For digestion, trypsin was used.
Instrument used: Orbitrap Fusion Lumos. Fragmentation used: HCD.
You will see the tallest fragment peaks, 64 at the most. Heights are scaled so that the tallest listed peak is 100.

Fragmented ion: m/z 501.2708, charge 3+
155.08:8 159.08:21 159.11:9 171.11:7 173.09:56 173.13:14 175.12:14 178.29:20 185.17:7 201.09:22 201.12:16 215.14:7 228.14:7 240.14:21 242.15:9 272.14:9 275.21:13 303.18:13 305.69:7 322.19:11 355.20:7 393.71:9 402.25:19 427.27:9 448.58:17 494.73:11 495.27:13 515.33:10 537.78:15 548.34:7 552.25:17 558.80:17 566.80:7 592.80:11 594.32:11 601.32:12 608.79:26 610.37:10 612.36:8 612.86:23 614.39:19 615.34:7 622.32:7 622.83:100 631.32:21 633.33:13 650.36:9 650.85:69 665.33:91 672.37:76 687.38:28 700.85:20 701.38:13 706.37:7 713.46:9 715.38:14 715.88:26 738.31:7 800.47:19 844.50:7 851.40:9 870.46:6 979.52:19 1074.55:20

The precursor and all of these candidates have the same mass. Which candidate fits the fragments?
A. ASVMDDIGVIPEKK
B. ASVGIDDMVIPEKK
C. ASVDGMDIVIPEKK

ASVGIDDMVIPEKK, labeled B. Matched b and y ions per candidate: 7 for A, 11 for B and 7 for C.

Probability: 0.99
Interpreted peaks:
b2: 159.08
b3-H2O: 240.14
y4-H2O(2+): 242.15
y2: 275.21
int. PEK: 355.20
y12(3+): 448.58
prec-H2O(3+): 495.27
y9(2+): 537.78
y10(2+): 594.32
y5: 614.39
y11(2+): 622.83
y12(2+): 672.37
y6: 713.46
y13(2+): 715.88
y7: 844.50
y9: 1074.55